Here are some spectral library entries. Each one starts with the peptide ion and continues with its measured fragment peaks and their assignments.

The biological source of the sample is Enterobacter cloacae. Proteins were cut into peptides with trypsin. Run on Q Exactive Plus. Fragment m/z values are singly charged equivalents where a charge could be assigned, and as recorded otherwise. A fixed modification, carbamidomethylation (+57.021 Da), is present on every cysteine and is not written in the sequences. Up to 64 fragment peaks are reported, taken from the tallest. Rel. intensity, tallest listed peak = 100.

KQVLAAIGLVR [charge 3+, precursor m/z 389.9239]
BEGIN PEAKS
84.0816   15 Imm-K-NH3
86.0972   91 Imm-L/I
89.0605   3
104.0534   3
110.0718   5
120.0812   3
129.1027   4
133.0864   3
136.0761   4
142.0978   2
143.1182   6 internal IG-CO
149.0236   7
155.1184   5
156.0771   2
157.1338   6 internal LA-CO
158.0927   2 y1-NH3
159.0921   2
167.0345   2
167.0557   3
171.1133   4 internal IG
175.1195   18 y1
185.1289   3 internal LA
187.0900   2
215.1393   3
223.0638   10
224.0641   2
225.0440   2
249.1602   2
257.1613   8 b2
274.1877   12 y2
284.1991   2 internal VLA
288.2026   2
292.1294   2
299.0610   7
324.1468   2
328.1984   2
355.0693   4
355.2348   3 internal VLAA
356.2300   5 b3
372.2305   2
387.2722   9 y3
427.2682   6 y4-NH3
444.2937   100 y4
469.3145   7 b4
472.3273   2
494.2994   2
498.3046   3
500.3556   3
512.3135   2
516.3163   5
540.3519   21 b5
557.3783   19 y5
566.3672   2
583.3948   3 a6
593.3744   3 b6-H2O
594.3650   3 b6-NH3
600.3826   6
611.3889   37 b6
628.4149   5 y6
647.3550   5
664.4020   2
699.4504   2 y7
737.4424   8
906.4946   3
END PEAKS
Confidence: 99%

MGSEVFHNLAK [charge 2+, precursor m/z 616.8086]
BEGIN PEAKS
86.0973   76 Imm-L/I
104.0536   15 Imm-M
110.0721   3 Imm-H
120.0814   5 Imm-F
127.0871   16
129.1030   17 y1-H2O
130.0867   5 y1-NH3
131.1185   24
144.1138   6
147.1131   8 y1
175.1197   12
185.1657   7
189.0702   5 b2
213.1606   7
214.1554   3
217.0831   4
218.1512   5 y2
225.1243   14
240.1725   5
242.1507   33
257.1985   4
259.1772   19
262.1512   5
283.1397   8
300.1670   3
328.1632   4
351.2031   5
370.2471   5
396.2257   16
413.2522   34
445.2781   5 y4
483.3313   5
489.2791   7
550.3158   8
550.8099   5
560.2913   4
561.3173   4
582.3374   8 y5
594.3576   5
648.3292   10
687.3568   3
704.3710   52
705.3736   100
729.4058   16 y6
817.4551   26
818.4568   80
828.4720   8 y7
945.5516   7
946.5529   44
955.5159   4
957.5030   4
971.5300   5
972.5327   37
988.5588   7
989.5583   43
1019.5061   4
1044.5490   3 y9
1056.5964   17
1082.5808   14
1083.5574   7 y10-H2O
1100.5721   8
1152.6628   11
1178.6392   6
1195.6646   3
END PEAKS
Confidence: 99%

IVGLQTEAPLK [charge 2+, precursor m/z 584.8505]
BEGIN PEAKS
84.0451   5 Imm-E-H2O
84.0815   7 Imm-K-NH3
86.0971   100 Imm-L/I
87.0560   4
101.0715   7 Imm-Q
102.0556   3 Imm-E
110.0718   18
120.0812   12
127.0869   5
129.1027   10 y1-H2O
130.0656   2
130.0865   3 y1-NH3
136.0761   8
143.1183   8 internal GL-CO
147.1130   9 y1
157.1338   6
159.0919   2
169.1338   2
171.1132   4 internal GL
173.1288   9
175.1192   7
183.1495   4 internal PL-CO
185.1295   8
185.1651   72 a2
197.1294   2
200.1395   3
201.1238   3
211.1443   3 internal PL
213.1602   24 b2
215.1395   6
239.1146   3
243.1338   3
251.1036   4
260.1968   2 y2
270.1813   20 b3
299.1720   3 internal GLQ
315.1697   3
355.2705   4
357.2499   29 y3
361.1813   2
384.7162   4 y7-H2O^2
428.2877   16 y4
557.3281   5 y5
582.2882   4
592.2828   5
600.2996   3
632.3522   31
658.3780   17 y6
674.3486   2
696.3678   7
705.3777   3
706.3650   2
742.4080   3
768.4304   3 y7-H2O
769.4131   23 y7-NH3
786.4368   18 y7
870.4598   8
899.5195   5 y8
925.4547   9
939.5209   3 y9-NH3
956.5417   80 y9
983.5410   5
1055.6155   8 y10
1064.5566   6
END PEAKS
Confidence: 99%